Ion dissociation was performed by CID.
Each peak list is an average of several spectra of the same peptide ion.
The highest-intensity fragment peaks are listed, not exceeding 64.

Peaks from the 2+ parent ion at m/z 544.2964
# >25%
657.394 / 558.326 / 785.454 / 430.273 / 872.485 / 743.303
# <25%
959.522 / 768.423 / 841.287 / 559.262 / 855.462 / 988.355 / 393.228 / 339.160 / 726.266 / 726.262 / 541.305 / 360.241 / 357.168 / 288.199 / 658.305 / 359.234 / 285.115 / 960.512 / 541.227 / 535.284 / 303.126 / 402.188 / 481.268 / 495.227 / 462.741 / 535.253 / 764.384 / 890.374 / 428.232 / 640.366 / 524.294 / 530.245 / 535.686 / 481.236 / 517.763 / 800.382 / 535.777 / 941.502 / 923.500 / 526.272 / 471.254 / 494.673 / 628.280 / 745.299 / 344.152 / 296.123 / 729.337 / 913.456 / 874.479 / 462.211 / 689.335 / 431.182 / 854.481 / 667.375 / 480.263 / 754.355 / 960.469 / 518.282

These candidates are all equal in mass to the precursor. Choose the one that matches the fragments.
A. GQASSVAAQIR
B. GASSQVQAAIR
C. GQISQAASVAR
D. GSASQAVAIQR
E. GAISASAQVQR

It is B, GASSQVQAAIR. Matches (b and y ions) = 8 for A, 17 for B, 1 for C, 7 for D and 3 for E.

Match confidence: 0.99
Peak annotations:
b4-H2O+	285.115
y2+	288.199
b4+	303.126
y3+	359.234
y7++	393.228
int(SSQV)	402.188
y8-NH3++	428.232
y4+	430.273
b5+	431.182
y9-H2O++	471.254
y9++	480.263
b6+	530.245
prec-H2O++	535.284
prec-NH3++	535.777
y5-NH3+	541.305
y5+	558.326
y6-NH3+	640.366
y6+	657.394
b7+	658.305
b8+	729.337
y7-NH3+	768.423
y7+	785.454
b9+	800.382
y8-H2O+	854.481
y8-NH3+	855.462
y8+	872.485
b10+	913.456
y9-H2O+	941.502
y9+	959.522
y9+ iso1	960.512